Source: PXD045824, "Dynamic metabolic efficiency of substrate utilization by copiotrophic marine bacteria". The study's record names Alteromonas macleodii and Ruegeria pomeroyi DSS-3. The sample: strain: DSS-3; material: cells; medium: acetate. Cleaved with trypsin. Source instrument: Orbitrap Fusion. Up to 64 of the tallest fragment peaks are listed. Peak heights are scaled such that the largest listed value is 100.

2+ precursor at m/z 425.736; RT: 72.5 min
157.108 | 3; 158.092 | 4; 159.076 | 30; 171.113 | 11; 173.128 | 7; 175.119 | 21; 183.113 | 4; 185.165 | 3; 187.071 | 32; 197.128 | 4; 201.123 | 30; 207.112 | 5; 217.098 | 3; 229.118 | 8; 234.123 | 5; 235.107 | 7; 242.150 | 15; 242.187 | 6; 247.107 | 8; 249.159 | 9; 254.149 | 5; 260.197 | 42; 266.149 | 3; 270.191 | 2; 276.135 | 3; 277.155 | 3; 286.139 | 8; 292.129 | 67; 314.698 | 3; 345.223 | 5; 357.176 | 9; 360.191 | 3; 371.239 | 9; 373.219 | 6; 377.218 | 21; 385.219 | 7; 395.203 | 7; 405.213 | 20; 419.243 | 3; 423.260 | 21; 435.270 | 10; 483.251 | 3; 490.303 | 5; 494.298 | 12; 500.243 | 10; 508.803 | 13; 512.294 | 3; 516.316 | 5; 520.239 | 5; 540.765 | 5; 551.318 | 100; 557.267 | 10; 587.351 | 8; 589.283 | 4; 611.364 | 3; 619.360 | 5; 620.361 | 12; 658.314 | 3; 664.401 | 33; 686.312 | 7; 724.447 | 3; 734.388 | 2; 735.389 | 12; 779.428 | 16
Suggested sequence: ADIGAYLK
Confidence: 99%
Modifications: none
Formula: C39H63N9O12
Monoisotopic mass: 849.4596 Da
Share of listed intensity explained: 55%
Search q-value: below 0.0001
From protein: Uncharacterized protein (SPO0915, Q5LUY7)
Position in protein: 34-41
Taxon: Ruegeria pomeroyi
Order not fixed by the main ion series: L7-K8
Fragment matches: a2 at 159.076, b2 at 187.071, internal-IGA at 242.150, y2-H2O at 242.187, y2 at 260.197, internal-DIG at 286.139, internal-GAY at 292.129, b4 at 357.176, internal-IGAY at 405.213, y3 at 423.260, y4 at 494.298, y5 at 551.318, y6 at 664.401, y7 at 779.428